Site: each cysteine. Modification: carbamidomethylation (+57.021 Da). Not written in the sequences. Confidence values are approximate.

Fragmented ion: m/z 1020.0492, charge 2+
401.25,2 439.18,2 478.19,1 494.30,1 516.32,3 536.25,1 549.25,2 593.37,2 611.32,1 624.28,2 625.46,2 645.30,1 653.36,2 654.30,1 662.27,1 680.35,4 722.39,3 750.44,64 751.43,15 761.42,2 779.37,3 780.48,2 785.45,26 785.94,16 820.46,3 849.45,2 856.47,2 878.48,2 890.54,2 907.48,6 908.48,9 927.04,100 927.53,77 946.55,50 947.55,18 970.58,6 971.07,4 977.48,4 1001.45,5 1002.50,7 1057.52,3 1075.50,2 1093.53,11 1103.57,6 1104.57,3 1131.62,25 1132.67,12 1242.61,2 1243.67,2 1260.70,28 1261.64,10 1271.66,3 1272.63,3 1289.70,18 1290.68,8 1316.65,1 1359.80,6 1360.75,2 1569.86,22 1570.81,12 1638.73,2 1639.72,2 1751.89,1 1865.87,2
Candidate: VSPGEPLVEGQPVPHDILR, 99%
Modifications: none; Theoretical neutral mass: 2038.0847 Da; Precursor error: -0.4 ppm; Intensity explained: 72%; Backbone bonds with an ion: 14 of 18; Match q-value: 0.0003; Protein's organism: Acidithiobacillus caldus; Neutral mass: 2038.084 Da; Order not fixed by the main ion series: G4-E5, P6-L7, G10-Q11, L18-R19
Assigned peaks: 401.25 (y3), 516.32 (y4), 653.36 (y5), 750.44 (y6), 849.45 (y7), 946.55 (y8), 1131.62 (y10), 1260.70 (y11), 1359.80 (y12), 1569.86 (y14), 785.45 (y14^2), 878.48 (y16^2), 927.04 (y17^2), 970.58 (y18^2), 680.35 (b7), 779.37 (b8), 908.48 (b9), 1093.53 (b11), 1289.70 (b13), 1751.89 (b17), 1057.52 (y9-NH3), 1242.61 (y11-H2O), 549.25 (b6-H2O), 761.42 (b8-H2O), 890.54 (b9-H2O), 1271.66 (b13-H2O), 780.48 (b8+i), 947.55 (y8+i), 1132.67 (y10+i), 1261.64 (y11+i), 1290.68 (b13+i), 1360.75 (y12+i), 1570.81 (y14+i)

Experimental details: The sample derives from Acidithiobacillus caldus. Conditions of this sample: material: planktonic cells. Digestion was done with trypsin. MS instrument: LTQ Orbitrap Elite. Fragments were measured at unit resolution, so match them within 0.5 m/z.